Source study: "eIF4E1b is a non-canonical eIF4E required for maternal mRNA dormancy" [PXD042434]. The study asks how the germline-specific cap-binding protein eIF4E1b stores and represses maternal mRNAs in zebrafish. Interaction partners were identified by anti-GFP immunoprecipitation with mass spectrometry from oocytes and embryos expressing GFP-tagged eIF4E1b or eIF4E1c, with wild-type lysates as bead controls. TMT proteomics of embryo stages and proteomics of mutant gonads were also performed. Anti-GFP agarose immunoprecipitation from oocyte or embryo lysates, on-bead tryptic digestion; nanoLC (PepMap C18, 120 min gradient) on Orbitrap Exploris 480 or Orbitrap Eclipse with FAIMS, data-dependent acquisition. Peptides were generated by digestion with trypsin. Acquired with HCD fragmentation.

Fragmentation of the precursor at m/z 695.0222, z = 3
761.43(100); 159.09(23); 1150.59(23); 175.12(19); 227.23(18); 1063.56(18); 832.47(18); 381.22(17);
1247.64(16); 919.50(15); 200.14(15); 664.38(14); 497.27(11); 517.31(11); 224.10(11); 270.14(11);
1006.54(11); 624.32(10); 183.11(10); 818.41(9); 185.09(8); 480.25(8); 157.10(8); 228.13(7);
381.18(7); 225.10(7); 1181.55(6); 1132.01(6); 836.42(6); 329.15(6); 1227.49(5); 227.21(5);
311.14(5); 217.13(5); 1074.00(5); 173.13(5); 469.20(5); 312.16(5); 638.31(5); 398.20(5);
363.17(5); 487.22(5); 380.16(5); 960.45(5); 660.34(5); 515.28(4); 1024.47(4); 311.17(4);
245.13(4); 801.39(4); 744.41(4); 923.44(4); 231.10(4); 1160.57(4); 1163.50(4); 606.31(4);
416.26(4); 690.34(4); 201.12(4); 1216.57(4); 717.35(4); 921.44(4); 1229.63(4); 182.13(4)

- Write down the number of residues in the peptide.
  Its length is 20 residues.

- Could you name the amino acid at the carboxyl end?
  That is arginine (R).

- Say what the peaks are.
  175.12 y1 +R, 416.26 y3 +LQ, 517.31 y4 +T, 664.38 y5 +F, 761.43 y6 +P, 381.22 y6^2+, 832.47 y7 +A, 919.50 y8 +S, 1006.54 y9 +S, 1063.56 y10 +G, 1150.59 y11 +S, 1247.64 y12 +P, 624.32 y12^2+, 228.13 b2 +QV, 515.28 b5 +TSV, 836.42 b8 +YGT, 744.41 y6-NH3, 1229.63 y12-H2O, 311.17 b3-H2O, 312.16 b3-NH3, 398.20 b4-H2O, 497.27 b5-H2O, 660.34 b6-H2O, 717.35 b7-H2O, 818.41 b8-H2O, 200.14 a2, 157.10 int(PS-CO), 173.13 int(VT-CO), 183.11 int(VT-H2O), 185.09 int(PS), 201.12 int(VT), 217.13 int(PF-CO), 245.13 int(PF), 329.15 int(PSGS), 487.22 int(PSGSSA)

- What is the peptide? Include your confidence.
  QVTSVYGTPSGSSAPFTLQR - secure, 99%

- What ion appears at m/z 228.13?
  The peak at m/z 228.13 is assigned to b2, which represents the first 2 residues (QV), charge 1+.